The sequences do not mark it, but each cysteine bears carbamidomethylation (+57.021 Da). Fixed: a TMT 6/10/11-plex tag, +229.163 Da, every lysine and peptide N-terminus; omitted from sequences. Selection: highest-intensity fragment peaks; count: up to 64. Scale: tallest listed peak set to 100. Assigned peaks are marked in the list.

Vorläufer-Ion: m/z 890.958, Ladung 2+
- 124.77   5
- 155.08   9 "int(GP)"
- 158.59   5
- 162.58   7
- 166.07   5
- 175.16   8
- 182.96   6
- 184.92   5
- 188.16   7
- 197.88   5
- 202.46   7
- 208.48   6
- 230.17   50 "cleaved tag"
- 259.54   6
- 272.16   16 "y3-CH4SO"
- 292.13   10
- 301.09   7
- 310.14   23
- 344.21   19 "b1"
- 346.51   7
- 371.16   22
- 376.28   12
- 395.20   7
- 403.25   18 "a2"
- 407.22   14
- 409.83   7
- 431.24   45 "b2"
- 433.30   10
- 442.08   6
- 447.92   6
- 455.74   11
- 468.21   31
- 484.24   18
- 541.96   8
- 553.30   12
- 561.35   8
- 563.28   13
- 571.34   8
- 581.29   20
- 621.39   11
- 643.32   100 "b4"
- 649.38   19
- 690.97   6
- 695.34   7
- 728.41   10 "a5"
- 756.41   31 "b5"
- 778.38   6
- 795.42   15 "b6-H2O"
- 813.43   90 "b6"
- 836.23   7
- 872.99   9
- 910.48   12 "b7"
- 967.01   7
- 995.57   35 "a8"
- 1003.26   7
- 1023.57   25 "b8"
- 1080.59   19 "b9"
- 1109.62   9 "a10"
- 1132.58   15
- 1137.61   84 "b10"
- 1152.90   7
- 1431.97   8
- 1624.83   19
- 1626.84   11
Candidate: NSPDLGPIGGPPNGM(+15.99)L
ID confidence: 0.99
Calculated mass: 1779.9028 Da
Intensity explained: 56%
Bond coverage: 9 of 15
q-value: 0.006
Source protein: Pumilio homolog 2 (Pum2, Q80U58)
Location: 1051-1066
Measured neutral mass: 1779.901 Da
Order not fixed by the main ion series: P3-D4, P11-L16

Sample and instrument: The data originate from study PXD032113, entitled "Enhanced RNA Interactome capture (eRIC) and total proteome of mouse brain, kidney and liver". The sample under study is from Mus musculus. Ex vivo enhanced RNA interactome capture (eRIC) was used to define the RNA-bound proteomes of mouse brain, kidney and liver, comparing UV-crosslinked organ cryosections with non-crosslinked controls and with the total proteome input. Organ cryosections UV-crosslinked (254 nm) or not, lysed, poly(A) RNPs captured on LNA2.T beads and RNase-eluted; SP3 digestion, TMT10plex labelling, high-pH fractionation; nano-LC C18 on Orbitrap Fusion Lumos, positive DDA. Conditions of this sample: strain: C57BL/6J; genotype: wild type. Digestion protease: trypsin. The data come from Orbitrap Fusion Lumos.